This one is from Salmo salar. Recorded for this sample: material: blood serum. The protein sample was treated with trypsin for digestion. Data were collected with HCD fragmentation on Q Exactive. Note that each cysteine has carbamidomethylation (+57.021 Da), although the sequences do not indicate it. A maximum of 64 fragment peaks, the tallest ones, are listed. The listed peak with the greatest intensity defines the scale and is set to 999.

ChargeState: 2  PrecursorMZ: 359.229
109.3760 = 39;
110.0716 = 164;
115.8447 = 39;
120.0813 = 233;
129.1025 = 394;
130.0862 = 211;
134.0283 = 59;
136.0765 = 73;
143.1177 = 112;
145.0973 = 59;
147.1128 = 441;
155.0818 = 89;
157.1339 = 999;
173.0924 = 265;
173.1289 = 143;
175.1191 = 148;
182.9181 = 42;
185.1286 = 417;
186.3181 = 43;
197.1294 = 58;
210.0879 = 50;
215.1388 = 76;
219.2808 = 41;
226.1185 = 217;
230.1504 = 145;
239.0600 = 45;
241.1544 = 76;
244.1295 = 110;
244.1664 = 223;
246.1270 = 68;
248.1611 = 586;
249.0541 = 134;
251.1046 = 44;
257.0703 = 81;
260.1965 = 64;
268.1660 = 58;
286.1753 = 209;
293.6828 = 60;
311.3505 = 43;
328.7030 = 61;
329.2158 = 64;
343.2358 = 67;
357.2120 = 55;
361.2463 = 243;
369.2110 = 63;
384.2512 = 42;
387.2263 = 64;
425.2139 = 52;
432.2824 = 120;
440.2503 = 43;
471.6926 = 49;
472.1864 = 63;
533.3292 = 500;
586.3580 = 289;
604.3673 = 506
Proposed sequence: LATALTK
ID confidence: very high, 99%
Modified residues: none; Bonds covered: 6 of 6; Observed mass: 716.443 Da
Peak labels:
147.1128: y1 +K
248.1611: y2 +T
361.2463: y3 +L
432.2824: y4 +A
533.3292: y5 +T
604.3673: y6 +A
185.1286: b2 +LA
286.1753: b3 +T
357.2120: b4 +A
129.1025: y1-H2O
130.0862: y1-NH3
230.1504: y2-H2O
343.2358: y3-H2O
586.3580: y6-H2O
293.6828: y6-H2O++
268.1660: b3-H2O
157.1339: a2
329.2158: a4
145.0973: internal AT-CO
155.0818: internal AT-H2O
173.0924: internal AT
197.1294: internal LT-H2O
215.1388: internal LT
226.1185: internal ATA-H2O
244.1295: internal ATA
387.2263: internal TALT